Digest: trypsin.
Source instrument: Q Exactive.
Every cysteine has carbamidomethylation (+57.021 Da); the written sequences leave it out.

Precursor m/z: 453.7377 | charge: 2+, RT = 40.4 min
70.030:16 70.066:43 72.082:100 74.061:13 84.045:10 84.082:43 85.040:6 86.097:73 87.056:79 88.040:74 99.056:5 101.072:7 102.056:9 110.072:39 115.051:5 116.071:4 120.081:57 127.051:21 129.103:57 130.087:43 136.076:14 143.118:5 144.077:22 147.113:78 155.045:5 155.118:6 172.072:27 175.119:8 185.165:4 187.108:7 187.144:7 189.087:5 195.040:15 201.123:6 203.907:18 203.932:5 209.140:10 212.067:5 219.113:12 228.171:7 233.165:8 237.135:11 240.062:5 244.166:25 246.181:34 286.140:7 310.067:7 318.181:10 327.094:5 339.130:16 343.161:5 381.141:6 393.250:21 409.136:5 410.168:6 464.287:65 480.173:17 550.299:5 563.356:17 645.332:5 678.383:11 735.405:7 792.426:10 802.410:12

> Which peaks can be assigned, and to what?
147.113 -> y1; 246.181 -> y2; 393.250 -> y3; 464.287 -> y4; 563.356 -> y5; 678.383 -> y6; 735.405 -> y7; 792.426 -> y8; 172.072 -> b2; 129.103 -> y1-H2O; 130.087 -> y1-NH3; 228.171 -> y2-H2O; 155.045 -> b2-NH3; 212.067 -> b3-NH3; 327.094 -> b4-NH3; 87.056 -> a1; 144.077 -> a2; 115.051 -> int. GG; 219.113 -> int. AF; 286.140 -> int. DVA; 318.181 -> int. VAF; 343.161 -> int. GDVA; 72.082 -> imm(V); 84.082 -> imm(K-NH3); 88.040 -> imm(D); 120.081 -> imm(F)

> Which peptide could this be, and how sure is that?
NGGDVAFVK
Confidence: 0.99

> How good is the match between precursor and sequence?
The theoretical m/z is 453.7376, which gives an error of +0.2 ppm.

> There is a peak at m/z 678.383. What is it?
Assignment for m/z 678.383: y6, i.e. the last 6 residues (DVAFVK), charge 1+.